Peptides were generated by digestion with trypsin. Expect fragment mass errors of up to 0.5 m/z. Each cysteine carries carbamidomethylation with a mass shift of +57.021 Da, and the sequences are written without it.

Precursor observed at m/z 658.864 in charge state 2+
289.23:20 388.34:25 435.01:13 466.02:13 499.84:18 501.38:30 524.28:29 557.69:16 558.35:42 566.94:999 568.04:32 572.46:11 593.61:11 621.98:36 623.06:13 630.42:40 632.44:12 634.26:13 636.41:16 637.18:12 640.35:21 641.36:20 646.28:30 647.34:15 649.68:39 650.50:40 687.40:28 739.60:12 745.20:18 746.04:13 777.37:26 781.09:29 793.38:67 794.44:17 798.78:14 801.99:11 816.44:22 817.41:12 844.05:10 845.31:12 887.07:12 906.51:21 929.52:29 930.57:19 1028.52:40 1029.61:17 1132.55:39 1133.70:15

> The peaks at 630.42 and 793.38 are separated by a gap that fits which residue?
Gap of 162.96 observed, consistent with residue mass 163.06 for tyrosine (Y).

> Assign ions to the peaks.
289.23: y2+, 388.34: y3+, 501.38: y4+, 630.42: y5+, 793.38: y6+, 906.51: y7+, 1132.55: y9+, 566.94: y9++, 524.28: b5+, 687.40: b6+, 816.44: b7+, 929.52: b8+, 1028.52: b9+, 794.44: y6+ isotope, 817.41: b7+ isotope, 930.57: b8+ isotope, 1029.61: b9+ isotope, 1133.70: y9+ isotope

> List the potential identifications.
ALPELYELVNR - 0.99

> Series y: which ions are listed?
y2, y3, y4, y5, y6, y7 and y9.

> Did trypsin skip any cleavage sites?
None were missed.

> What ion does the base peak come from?
Peak at m/z 566.94, assigned y9++: the last 9 residues (PELYELVNR), charge 2+.

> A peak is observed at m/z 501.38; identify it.
The identity of the m/z 501.38 peak is y4+: the last 4 residues (LVNR), charge 1+.